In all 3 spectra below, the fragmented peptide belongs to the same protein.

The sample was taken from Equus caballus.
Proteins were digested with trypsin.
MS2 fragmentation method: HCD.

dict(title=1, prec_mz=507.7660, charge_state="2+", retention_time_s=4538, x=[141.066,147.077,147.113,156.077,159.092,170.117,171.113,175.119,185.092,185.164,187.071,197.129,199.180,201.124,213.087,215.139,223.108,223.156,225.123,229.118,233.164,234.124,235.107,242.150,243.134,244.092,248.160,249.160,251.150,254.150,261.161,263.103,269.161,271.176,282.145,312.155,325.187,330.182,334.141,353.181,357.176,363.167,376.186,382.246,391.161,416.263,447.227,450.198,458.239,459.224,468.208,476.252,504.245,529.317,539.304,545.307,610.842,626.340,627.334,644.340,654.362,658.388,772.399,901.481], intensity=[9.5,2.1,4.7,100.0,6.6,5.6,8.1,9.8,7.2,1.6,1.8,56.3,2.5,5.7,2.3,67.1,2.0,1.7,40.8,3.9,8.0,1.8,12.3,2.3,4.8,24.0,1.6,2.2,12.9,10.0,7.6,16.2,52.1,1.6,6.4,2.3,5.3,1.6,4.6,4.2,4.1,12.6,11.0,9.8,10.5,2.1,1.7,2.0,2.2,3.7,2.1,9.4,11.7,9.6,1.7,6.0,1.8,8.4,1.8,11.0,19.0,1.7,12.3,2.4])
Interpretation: ELGADFILH
Match confidence: confident, 99%
Assigned peaks: 156.077: y1+, 171.113: internal LG, 187.071: internal AD, 215.139: a2+, 225.123: b2-H2O+, 233.164: internal FI-CO, 235.107: internal DF-CO, 242.150: internal LGA, 243.134: b2+, 244.092: internal GAD, 251.150: y2-H2O+, 261.161: internal FI, 263.103: internal DF, 269.161: y2+, 282.145: b3-H2O+, 334.141: internal ADF, 353.181: b4-H2O+, 357.176: internal LGAD, 376.186: internal DFI, 382.246: y3+, 391.161: internal GADF, 447.227: internal ADFI, 468.208: b5-H2O+, 529.317: y4+, 644.340: y5+, 772.399: y7+

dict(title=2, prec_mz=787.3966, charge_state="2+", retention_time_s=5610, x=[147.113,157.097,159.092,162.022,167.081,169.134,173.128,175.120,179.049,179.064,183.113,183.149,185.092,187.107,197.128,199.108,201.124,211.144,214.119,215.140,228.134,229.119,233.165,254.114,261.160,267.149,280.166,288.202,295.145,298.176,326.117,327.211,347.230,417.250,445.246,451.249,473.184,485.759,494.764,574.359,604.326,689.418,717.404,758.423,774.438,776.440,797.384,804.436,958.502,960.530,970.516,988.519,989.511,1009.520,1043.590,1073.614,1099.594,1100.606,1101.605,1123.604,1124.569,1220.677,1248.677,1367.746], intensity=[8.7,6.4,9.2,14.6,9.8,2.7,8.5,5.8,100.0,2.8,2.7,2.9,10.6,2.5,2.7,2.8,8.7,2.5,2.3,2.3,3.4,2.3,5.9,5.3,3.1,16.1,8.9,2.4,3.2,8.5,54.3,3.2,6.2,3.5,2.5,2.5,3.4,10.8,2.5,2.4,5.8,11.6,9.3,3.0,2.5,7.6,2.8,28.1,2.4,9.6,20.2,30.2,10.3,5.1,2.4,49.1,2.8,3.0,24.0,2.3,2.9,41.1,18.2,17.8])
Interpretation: IGRYNLSPSIFFC[Carbamidomethyl]
Match confidence: confident, 99%
Assigned peaks: 157.097: internal SP-CO, 167.081: internal SP-H2O, 173.128: internal LS-CO, 179.049: y1+, 183.113: internal LS-H2O, 185.092: internal SP, 201.124: internal LS, 228.134: internal NL, 233.165: internal IF-CO, 261.160: internal IF, 267.149: internal FF-CO, 280.166: internal LSP-H2O, 295.145: internal FF, 298.176: internal LSP, 326.117: y2+, 327.211: b3+, 445.246: internal PSIF, 451.249: b8++, 473.184: y3+, 485.759: b9-H2O++, 494.764: b9++, 604.326: b5+, 717.404: b6+, 776.440: a7+, 804.436: b7+, 960.530: a9+, 970.516: b9-H2O+, 988.519: b9+, 1073.614: a10+, 1101.605: b10+, 1220.677: a11+, 1248.677: b11+

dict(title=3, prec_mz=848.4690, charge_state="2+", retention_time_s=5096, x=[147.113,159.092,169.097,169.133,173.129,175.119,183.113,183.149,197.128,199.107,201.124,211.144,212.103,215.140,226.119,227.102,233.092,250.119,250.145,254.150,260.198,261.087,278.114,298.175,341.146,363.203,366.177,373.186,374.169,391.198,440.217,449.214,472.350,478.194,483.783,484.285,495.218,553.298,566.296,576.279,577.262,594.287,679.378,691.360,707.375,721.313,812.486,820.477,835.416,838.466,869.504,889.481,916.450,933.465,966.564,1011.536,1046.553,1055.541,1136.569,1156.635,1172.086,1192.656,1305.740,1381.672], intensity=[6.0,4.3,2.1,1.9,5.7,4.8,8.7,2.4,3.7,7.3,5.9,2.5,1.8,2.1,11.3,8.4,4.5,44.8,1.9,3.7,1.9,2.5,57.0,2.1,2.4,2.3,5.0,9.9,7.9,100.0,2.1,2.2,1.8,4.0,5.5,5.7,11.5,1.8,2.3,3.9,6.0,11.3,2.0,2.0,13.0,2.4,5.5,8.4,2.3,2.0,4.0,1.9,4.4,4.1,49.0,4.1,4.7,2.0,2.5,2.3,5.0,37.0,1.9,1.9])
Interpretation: NYLIPEPGPNEVLLK
Match confidence: confident, 99%
Assigned peaks: 147.113: y1+, 183.149: internal IP-CO, 199.107: internal PE-CO, 211.144: internal IP, 212.103: internal PN, 227.102: internal PE, 250.119: a2+, 260.198: y2+, 261.087: b2-NH3+, 278.114: b2+, 341.146: internal PNE, 363.203: a3+, 366.177: internal PGPN, 373.186: b3-H2O+, 374.169: b3-NH3+, 391.198: b3+, 472.350: y4+, 483.783: y9++, 484.285: y9++ isotope, 495.218: internal PGPNE, 553.298: internal PNEVL, 594.287: internal PGPNEV, 812.486: y7+, 869.504: y8+, 966.564: y9+, 1192.656: y11+, 1305.740: y12+

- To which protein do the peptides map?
  Sorbitol dehydrogenase (SORD, A0A9L0SY64).

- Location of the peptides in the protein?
  NYLIPEPGPNEVLLK (101-115), IGRYNLSPSIFFC (185-197), ELGADFILH (292-300).

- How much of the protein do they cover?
  Covered: 37 of 434 residues = 9%.